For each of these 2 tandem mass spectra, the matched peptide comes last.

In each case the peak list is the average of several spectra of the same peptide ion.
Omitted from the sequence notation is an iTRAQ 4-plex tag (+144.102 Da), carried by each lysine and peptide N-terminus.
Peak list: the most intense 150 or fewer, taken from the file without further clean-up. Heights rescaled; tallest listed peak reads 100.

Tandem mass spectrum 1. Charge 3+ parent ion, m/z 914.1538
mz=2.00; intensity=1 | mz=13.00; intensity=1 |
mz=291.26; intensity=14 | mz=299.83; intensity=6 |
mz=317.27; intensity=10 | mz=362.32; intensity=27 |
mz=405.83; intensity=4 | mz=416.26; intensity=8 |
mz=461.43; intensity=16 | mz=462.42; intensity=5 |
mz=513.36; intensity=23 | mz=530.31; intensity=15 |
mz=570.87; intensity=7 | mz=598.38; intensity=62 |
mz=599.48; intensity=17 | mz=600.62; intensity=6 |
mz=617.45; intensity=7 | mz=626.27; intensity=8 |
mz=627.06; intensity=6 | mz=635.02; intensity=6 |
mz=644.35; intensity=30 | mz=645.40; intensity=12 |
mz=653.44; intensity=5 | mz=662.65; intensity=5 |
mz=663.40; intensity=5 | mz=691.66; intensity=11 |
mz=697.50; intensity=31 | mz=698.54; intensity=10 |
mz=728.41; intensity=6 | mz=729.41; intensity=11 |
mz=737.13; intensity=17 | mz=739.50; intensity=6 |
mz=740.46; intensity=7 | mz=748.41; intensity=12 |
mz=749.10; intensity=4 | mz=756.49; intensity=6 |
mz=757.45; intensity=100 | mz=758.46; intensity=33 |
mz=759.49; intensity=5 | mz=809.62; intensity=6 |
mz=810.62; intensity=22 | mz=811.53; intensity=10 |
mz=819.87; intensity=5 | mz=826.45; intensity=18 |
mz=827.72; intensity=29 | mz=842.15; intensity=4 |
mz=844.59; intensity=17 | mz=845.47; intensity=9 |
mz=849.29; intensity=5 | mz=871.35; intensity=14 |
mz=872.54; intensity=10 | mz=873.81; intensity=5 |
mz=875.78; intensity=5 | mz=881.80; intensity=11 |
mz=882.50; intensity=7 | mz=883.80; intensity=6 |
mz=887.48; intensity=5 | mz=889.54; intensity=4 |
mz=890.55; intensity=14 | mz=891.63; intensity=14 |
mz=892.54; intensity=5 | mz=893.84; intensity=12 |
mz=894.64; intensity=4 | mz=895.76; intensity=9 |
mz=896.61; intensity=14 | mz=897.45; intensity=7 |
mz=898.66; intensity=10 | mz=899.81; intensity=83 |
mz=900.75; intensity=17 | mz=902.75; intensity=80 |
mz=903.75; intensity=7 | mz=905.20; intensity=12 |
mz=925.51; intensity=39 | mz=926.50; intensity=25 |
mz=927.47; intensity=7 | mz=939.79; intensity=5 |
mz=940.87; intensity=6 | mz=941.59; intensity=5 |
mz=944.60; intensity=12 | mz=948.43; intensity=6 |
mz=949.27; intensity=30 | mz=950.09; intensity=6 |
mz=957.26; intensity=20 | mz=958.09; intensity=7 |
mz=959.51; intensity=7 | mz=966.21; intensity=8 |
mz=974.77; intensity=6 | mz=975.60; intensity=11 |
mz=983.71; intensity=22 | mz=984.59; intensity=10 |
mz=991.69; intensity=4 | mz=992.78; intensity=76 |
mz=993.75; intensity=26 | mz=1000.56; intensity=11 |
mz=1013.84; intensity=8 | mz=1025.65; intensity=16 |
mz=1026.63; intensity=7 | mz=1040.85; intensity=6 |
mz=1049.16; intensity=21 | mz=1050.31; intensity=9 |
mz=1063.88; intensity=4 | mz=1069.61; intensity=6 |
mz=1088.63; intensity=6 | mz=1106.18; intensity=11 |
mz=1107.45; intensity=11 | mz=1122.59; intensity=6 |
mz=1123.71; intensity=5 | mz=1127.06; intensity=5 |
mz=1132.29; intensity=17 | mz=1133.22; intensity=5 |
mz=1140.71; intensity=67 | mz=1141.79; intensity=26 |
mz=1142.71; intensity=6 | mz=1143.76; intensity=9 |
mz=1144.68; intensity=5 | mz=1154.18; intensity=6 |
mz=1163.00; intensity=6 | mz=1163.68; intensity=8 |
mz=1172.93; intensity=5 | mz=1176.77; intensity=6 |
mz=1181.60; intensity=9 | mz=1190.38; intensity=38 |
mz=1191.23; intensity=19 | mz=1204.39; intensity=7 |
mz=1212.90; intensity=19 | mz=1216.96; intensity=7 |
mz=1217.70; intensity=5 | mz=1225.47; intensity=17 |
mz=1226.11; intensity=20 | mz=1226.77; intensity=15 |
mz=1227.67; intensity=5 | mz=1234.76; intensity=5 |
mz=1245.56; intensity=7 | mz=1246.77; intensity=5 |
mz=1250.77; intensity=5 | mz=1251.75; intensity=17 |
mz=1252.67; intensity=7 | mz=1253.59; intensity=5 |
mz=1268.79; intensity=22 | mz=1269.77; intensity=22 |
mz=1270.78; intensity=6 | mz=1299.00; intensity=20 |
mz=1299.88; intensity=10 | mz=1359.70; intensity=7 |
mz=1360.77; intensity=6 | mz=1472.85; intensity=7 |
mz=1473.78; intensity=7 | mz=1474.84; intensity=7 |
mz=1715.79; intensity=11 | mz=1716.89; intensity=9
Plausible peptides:
1. GDVNNISVGSGTNIQDNTLVHVAK (99%)
Peak assignments:
m/z 291.26: y1+
m/z 299.83: y4++
m/z 317.27: b2+
m/z 362.32: y2+
m/z 405.83: y6++
m/z 416.26: b3+
m/z 461.43: y3+
m/z 462.42: y3+ 13C
m/z 513.36: y8++ or b4-NH3+
m/z 530.31: b4+
m/z 570.87: y9++
m/z 598.38: y4+
m/z 599.48: y4+ 13C
m/z 626.27: b5-H2O+
m/z 635.02: y10++
m/z 644.35: b5+
m/z 645.40: b5+ 13C
m/z 691.66: y11++
m/z 697.50: y5+
m/z 698.54: y5+ 13C
m/z 729.41: a6+
m/z 737.13: b14++
m/z 740.46: b6-NH3+
m/z 748.41: y12++
m/z 757.45: b6+
m/z 758.46: b6+ 13C
m/z 810.62: y6+
m/z 811.53: y6+ 13C
m/z 826.45: b7-H2O+
m/z 827.72: y14++
m/z 844.59: b7+
m/z 845.47: b7+ 13C
m/z 871.35: y15++
m/z 890.55: y16-H2O++
m/z 899.81: y16++
m/z 925.51: b8-H2O+
m/z 949.27: y17++
m/z 957.26: b18-H2O++
m/z 966.21: b18++
m/z 983.71: y18-H2O++
m/z 992.78: y18++
m/z 1000.56: b9+
m/z 1025.65: y8+
m/z 1026.63: y8+ 13C
m/z 1049.16: y19++
m/z 1069.61: b10-H2O+
m/z 1106.18: y20++
m/z 1140.71: y9+
m/z 1141.79: y9+ 13C
m/z 1190.38: b22++
m/z 1212.90: y22++
m/z 1226.11: b23++
m/z 1250.77: y10-H2O+
m/z 1251.75: y10-NH3+
m/z 1252.67: y10-NH3+ 13C
m/z 1268.79: y10+
m/z 1359.70: b13+
m/z 1360.77: b13+ 13C
m/z 1472.85: b14+
m/z 1473.78: b14+ 13C
m/z 1715.79: b16+
m/z 1716.89: b16+ 13C

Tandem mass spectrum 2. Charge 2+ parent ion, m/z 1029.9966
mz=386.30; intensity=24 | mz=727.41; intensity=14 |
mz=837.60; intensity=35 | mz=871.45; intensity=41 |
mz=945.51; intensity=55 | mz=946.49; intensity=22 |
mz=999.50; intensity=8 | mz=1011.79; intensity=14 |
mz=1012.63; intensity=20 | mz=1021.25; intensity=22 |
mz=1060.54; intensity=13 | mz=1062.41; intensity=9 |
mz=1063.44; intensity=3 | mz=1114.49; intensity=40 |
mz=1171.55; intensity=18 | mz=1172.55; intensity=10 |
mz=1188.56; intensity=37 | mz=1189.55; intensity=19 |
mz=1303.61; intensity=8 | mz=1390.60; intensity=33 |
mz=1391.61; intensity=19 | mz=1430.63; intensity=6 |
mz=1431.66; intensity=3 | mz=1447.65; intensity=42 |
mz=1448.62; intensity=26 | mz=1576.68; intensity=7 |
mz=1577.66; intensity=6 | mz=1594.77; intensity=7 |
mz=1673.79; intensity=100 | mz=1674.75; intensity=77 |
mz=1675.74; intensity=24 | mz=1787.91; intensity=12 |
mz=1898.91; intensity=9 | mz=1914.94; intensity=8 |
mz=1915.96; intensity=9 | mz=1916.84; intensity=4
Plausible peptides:
1. QLPGESDQDFADFSSK (99%)
Peak assignments:
m/z 386.30: b2+
m/z 727.41: y5+
m/z 837.60: y14++
m/z 871.45: b7+
m/z 945.51: y7+
m/z 946.49: y7+ 13C
m/z 999.50: b8+
m/z 1021.25: p-H2O++
m/z 1060.54: y8+
m/z 1114.49: b9+
m/z 1171.55: y9-NH3+
m/z 1172.55: y9-NH3+ 13C
m/z 1188.56: y9+
m/z 1189.55: y9+ 13C
m/z 1303.61: y10+
m/z 1390.60: y11+
m/z 1391.61: y11+ 13C
m/z 1430.63: b12-NH3+
m/z 1431.66: b12-NH3+ 13C
m/z 1447.65: b12+
m/z 1448.62: b12+ 13C
m/z 1594.77: b13+
m/z 1673.79: y14+
m/z 1674.75: y14+ 13C

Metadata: Sample source (organism): Arabidopsis thaliana. The fragments were produced by CID. Low-resolution MS/MS; allow 0.5 m/z on fragment masses.